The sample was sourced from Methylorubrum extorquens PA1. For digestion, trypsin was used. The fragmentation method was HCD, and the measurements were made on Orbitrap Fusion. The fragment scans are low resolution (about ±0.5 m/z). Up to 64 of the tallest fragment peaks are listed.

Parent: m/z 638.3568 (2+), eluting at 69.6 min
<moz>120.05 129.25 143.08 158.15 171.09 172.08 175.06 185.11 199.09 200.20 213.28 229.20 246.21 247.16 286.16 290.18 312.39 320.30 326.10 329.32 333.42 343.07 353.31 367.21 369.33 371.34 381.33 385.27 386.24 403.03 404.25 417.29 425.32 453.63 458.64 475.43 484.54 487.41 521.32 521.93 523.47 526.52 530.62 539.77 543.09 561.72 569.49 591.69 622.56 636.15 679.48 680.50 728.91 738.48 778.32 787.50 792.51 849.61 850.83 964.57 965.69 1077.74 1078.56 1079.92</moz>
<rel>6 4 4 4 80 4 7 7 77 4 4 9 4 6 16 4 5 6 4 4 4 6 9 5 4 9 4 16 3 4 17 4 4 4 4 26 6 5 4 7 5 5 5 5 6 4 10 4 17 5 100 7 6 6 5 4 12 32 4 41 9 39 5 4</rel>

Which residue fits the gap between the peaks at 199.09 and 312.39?
The gap amounts to 113.30; the matching residue is leucine or isoleucine (L/I) at residue mass 113.08.

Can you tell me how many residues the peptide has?
Number of residues: 13.

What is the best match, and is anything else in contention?
VVIDGLGFAASAR
Est. probability: 99%

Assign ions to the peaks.
120.05,imm. F
158.15,y1-NH3
171.09,a2
175.06,y1
199.09,b2
229.20,y2-NH3
246.21,y2
312.39,b3
333.42,y3
404.25,y4
475.43,y5
484.54,b5
569.49,a6
622.56,y6
679.48,y7
680.50,y7 iso1
792.51,y8
849.61,y9
964.57,y10
965.69,y10 iso1
1077.74,y11
1078.56,y11 iso1

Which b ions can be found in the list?
b2, b3 and b5.